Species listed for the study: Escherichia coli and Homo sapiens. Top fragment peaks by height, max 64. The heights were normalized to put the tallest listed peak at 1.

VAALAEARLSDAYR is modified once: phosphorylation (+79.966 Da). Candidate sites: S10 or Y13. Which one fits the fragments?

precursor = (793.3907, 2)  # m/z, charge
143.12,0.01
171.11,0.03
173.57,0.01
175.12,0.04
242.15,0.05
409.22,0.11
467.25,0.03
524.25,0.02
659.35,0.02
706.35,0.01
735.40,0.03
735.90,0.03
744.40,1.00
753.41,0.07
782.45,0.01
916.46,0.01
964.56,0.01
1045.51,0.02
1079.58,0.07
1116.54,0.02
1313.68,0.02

So it is S10: VAALAEARLS(+79.97)DAYR. Ion evidence (y(3) at 409.22 and y(4) at 524.25) fits S10, not Y13.

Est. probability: 99%
Explained peaks: {"175.12": "y(1)", "409.22": "y(3)", "524.25": "y(4)", "171.11": "b(2)", "242.15": "b(3)", "782.45": "b(8)", "467.25": "y(8)-H3PO4^2+", "659.35": "y(12)-H3PO4^2+", "964.56": "b(10)-H3PO4", "1045.51": "b(10)-NH3", "1079.58": "b(11)-H3PO4", "1313.68": "b(13)-H3PO4", "143.12": "a(2)", "744.40": "parent-H3PO4^2+"}